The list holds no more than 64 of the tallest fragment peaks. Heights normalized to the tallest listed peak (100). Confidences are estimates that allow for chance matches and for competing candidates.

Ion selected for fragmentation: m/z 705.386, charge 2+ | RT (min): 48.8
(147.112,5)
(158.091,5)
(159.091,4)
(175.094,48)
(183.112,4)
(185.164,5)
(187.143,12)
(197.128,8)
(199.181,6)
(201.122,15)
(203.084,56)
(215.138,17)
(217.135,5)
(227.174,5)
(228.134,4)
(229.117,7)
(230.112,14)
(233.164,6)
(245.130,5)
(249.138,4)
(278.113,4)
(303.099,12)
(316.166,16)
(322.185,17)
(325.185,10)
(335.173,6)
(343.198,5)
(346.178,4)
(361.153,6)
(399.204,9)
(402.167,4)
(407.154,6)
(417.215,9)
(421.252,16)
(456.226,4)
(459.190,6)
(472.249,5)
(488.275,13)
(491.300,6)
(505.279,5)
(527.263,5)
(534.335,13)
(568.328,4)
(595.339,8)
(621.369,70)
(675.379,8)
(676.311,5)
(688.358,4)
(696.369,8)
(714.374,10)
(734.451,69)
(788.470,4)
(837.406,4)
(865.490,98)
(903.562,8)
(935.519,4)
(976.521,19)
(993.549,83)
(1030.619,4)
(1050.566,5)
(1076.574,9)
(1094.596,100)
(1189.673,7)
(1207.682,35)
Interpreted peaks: 158.091 (y1-17) | 183.112 (int(IS-18)) | 187.143 (int(LT-28)) | 197.128 (int(LT-18)) | 201.122 (int(IS)) | 203.084 (b2) | 215.138 (int(LT)) | 217.135 (int(ML-28)) | 230.112 (int(TQ)) | 245.130 (int(ML)) | 316.166 (b3) | 322.185 (y2) | 325.185 (int(LTQ-18)) | 343.198 (int(LTQ)) | 346.178 (int(MLT)) | 361.153 (int(TQM)) | 399.204 (b4-18) | 417.215 (b4) | 421.252 (y3) | 488.275 (y8-18(2+)) | 527.263 (b5-18) | 534.335 (y4) | 595.339 (y10-18(2+)) | 621.369 (y5) | 676.311 (b6) | 734.451 (y6) | 865.490 (y7) | 976.521 (y8-17) | 993.549 (y8) | 1094.596 (y9) | 1189.673 (y10-18) | 1207.682 (y10)
Top candidate: AMLTQMISIVFR (99%)
Molecular formula: C63H108N16O16S2
Calculated mass: 1408.7571 Da
Matched intensity: 77%
Bond coverage: 9 of 11

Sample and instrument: This one is from Arabidopsis thaliana. The sample: strain: PSB-D; material: cell suspension culture. The protease here was trypsin. The spectra were recorded on Q Exactive.